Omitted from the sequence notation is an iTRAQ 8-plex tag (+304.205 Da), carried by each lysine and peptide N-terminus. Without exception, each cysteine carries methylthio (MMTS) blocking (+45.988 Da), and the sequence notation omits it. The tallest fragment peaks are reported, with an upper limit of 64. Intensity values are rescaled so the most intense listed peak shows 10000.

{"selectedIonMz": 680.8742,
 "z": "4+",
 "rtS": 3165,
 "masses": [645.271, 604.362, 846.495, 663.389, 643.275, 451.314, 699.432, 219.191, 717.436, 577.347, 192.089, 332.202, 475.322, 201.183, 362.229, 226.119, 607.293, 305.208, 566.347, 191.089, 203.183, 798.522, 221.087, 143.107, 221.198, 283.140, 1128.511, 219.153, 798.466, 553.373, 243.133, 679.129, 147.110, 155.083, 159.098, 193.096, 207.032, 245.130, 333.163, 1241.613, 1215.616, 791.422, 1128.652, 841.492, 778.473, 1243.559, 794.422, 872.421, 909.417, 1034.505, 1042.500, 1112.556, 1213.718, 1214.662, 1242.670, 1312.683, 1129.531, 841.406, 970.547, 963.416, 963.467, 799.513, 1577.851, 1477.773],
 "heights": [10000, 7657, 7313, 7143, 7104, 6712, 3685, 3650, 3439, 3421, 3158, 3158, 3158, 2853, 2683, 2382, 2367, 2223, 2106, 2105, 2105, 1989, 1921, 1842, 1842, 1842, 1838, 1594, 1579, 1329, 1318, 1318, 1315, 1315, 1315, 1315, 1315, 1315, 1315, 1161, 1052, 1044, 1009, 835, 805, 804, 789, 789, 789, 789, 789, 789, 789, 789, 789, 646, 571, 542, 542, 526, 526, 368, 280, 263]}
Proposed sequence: GLELEPGAGLFVAQAGGADPDK
Estimated probability: 90%
Mods: only the fixed ones
Precursor error: +1.3 ppm
Matched intensity: 39%
Backbone bonds with an ion: 8 of 21
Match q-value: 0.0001
Protein: Collagen alpha-1(XVIII) chain (COL18A1, P39060)
Taxon: Homo sapiens
Peak identities: int. PGA (226.119) | int. PGAG (283.140) | y3++ (332.202) | b1 (362.229) | y1 (451.314) | b2 (475.322) | y2 (566.347) | b3 (604.362) | y3 (663.389) | b4-H2O (699.432) | b4 (717.436) | b5 (846.495) | y10-H2O (1215.616)

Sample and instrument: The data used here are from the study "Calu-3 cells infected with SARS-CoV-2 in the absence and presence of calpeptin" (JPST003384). The sample was sourced from Homo sapiens. Recorded for this sample: strain: Calu-3; material: cells. The protease used was trypsin. Spectra were acquired on TripleTOF 5600.